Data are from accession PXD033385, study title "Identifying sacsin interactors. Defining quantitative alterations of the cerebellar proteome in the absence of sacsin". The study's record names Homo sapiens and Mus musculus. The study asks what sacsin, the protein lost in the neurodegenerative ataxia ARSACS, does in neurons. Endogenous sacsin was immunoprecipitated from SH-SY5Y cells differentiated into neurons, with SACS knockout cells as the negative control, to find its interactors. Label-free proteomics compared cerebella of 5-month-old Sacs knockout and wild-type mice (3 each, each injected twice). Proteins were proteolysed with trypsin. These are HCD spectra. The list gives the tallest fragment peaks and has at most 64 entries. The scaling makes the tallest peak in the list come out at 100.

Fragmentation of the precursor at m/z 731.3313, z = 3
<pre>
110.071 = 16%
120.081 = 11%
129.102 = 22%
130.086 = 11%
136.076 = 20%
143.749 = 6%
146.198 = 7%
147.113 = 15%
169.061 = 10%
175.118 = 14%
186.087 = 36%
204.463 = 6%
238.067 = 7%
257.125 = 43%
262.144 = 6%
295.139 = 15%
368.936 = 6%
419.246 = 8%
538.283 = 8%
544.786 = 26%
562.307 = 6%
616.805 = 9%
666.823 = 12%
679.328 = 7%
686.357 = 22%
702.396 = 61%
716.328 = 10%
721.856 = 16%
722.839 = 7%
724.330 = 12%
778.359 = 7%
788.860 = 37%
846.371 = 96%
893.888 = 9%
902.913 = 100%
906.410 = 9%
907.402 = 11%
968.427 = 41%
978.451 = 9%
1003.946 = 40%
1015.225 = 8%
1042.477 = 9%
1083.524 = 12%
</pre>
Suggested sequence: ANAMLDEDEDERVDETALR (99%)
Formula: C87H142N26O38S
Error: +1.0 ppm
Cleavages seen: 9 of 18
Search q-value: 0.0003
Protein match: Ubiquitin-associated domain-containing protein 1 (Ubac1, Q8VDI7)
Protein positions: 180-198
Protein's organism: Mus musculus
Measured neutral mass: 2190.972 Da
Residues whose order the peaks leave open: A1-N2, E9-D10, E11-L18
Ion assignments:
175.118: y1+
544.786: y9++
666.823: y11++
724.330: y12++
788.860: y13++
846.371: y14++
902.913: y15++
968.427: y16++
1003.946: y17++
186.087: b2+
257.125: b3+
169.061: b2-NH3+